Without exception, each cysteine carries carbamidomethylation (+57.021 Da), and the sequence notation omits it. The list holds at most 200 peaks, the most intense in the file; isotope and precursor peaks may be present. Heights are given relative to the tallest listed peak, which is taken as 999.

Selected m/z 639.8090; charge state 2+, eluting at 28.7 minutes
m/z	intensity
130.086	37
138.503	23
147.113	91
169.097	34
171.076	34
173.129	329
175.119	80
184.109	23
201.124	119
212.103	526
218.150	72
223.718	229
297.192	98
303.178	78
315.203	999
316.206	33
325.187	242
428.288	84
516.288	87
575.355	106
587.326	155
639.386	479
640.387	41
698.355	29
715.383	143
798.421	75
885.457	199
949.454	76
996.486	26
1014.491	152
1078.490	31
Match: SLESM[Oxidation]QANVQR, very strong
Modified residues: oxidation on M5
Elemental formula: C50H87N17O20S
Precursor error: +0.0 ppm
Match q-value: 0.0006
Protein match: 60S ribosomal protein L13 (KK1_010697, A0A151TWN9)
Species: Cajanus cajan
Precursor neutral mass: 1277.603 Da
Order taken from the database: S1-L2, S4-M5, N8-V9
Assignments:
173.13 a2
175.12 y1
201.12 b2
303.18 y2
516.29 y4
587.33 y5
698.36 y6-NH3
715.38 y6
798.42 y7-CH4SO
885.46 y8-CH4SO
949.45 y8
1014.49 y9-CH4SO
1078.49 y9

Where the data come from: The sample material stems from Cajanus cajan. Recorded for this sample: material: leaf. Cleavage enzyme: trypsin. The mass spectrometer was Q Exactive HF.